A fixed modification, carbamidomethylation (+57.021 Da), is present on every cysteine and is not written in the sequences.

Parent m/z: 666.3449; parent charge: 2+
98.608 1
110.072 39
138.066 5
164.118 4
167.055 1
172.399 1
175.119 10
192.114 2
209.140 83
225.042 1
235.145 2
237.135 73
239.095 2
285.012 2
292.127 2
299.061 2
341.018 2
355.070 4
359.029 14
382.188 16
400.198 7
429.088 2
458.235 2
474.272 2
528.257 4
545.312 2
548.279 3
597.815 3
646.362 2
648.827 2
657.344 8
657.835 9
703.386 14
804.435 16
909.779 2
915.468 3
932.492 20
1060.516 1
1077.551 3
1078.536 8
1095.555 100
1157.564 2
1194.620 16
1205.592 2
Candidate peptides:
1) HVYQTGTANGKR (secure, 99%)
PTMs: none
Formula: C56H90N20O18
Calculated monoisotopic mass: 1330.6742 Da
Share of listed intensity explained: 89%
Bond coverage: 8 of 11
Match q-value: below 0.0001
Protein match: Malonate-semialdehyde dehydrogenase (iolA, A0ABN3Z6U2)
Taxon: Bacillus atrophaeus
Measured neutral mass: 1330.675 Da
Ion assignments: y1 = 175.119, y5 = 545.312, y6 = 646.362, y7 = 703.386, y8 = 804.435, y9 = 932.492, y10 = 1095.555, y10(2+) = 548.279, y11 = 1194.620, y11(2+) = 597.815, b2 = 237.135, b3 = 400.198, b4 = 528.257, b11 = 1157.564, y9-NH3 = 915.468, y9-NH3(2+) = 458.235, y10-H2O = 1077.551, y10-NH3 = 1078.536, b3-H2O = 382.188, a2 = 209.140, prec-H2O(2+) = 657.344, prec-NH3(2+) = 657.835, internal YQ = 292.127, immonium H = 110.072

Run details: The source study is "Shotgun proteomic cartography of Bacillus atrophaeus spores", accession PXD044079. The sample was prepared from Bacillus atrophaeus ATCC 9372. Recorded for this sample: strain: ATCC 9372; material: spores; extract: SDS-PAGE single band, trypsin digest. Protease used: trypsin. Acquisition was done on Q Exactive HF.